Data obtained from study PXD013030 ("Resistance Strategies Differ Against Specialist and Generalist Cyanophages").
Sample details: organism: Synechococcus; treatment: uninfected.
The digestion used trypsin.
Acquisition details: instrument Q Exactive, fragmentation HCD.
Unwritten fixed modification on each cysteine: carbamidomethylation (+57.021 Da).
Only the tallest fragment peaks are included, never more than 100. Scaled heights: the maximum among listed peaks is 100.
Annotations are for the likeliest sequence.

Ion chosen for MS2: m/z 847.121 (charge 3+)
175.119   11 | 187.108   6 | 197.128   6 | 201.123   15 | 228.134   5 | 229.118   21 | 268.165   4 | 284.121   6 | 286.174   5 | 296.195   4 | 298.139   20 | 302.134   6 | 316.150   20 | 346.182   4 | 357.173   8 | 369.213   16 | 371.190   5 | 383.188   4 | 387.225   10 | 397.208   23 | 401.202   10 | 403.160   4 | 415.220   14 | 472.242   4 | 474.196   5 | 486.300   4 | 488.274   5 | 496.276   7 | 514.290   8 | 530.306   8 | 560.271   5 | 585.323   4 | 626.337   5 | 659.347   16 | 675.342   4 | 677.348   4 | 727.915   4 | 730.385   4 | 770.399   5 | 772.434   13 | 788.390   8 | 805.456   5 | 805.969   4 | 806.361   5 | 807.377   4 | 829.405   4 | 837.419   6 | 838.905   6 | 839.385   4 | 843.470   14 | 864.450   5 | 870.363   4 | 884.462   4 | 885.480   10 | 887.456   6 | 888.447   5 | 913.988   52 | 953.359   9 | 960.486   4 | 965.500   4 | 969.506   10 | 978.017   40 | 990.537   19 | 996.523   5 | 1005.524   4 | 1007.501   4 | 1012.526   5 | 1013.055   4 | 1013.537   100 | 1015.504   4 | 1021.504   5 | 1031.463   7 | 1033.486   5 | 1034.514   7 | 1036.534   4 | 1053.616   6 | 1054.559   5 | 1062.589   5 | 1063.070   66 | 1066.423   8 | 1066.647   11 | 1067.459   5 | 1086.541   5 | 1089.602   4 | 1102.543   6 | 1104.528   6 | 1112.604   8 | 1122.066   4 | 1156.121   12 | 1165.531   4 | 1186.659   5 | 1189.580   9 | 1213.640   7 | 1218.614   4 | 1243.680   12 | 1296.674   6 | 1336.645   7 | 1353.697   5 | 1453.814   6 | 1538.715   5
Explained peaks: y(1) 175.119, y(4) 530.306, y(5) 659.347, y(6) 772.434, y(7) 843.470, y(8) 990.537, y(9) 1089.602, y(10) 1186.659, y(11) 1243.680, y(13) 1453.814, y(14)++ 805.456, y(15)++ 885.480, y(16)++ 913.988, y(17)++ 978.017, y(18)++ 1013.537, y(19)++ 1063.070, y(20)++ 1112.604, y(21)++ 1156.121, y(22)++ 1213.640, b(2) 229.118, b(3) 316.150, b(4) 415.220, b(5) 514.290, b(6) 585.323, b(8) 770.399, b(10) 1086.541, b(12) 1296.674, b(13) 1353.697, b(13)++ 677.348, b(17)++ 884.462, b(19)++ 1005.524, y(17)-NH3++ 969.506, y(19)-NH3++ 1054.559, b(3)-H2O 298.139, b(4)-H2O 397.208, b(5)-H2O 496.276, b(19)-H2O++ 996.523, a(2) 201.123, a(4) 387.225, int(SV) 187.108, int(PV) 197.128, int(QV) 228.134, int(PIG) 268.165, int(SVV) 286.174, int(DSV) 302.134, int(IEQ) 371.190, int(DSVV) 401.202
Proposed peptide: LDSVVAQGCRPIGPVFAIEQVQR (very strong, 99%)
Modifications: only the fixed ones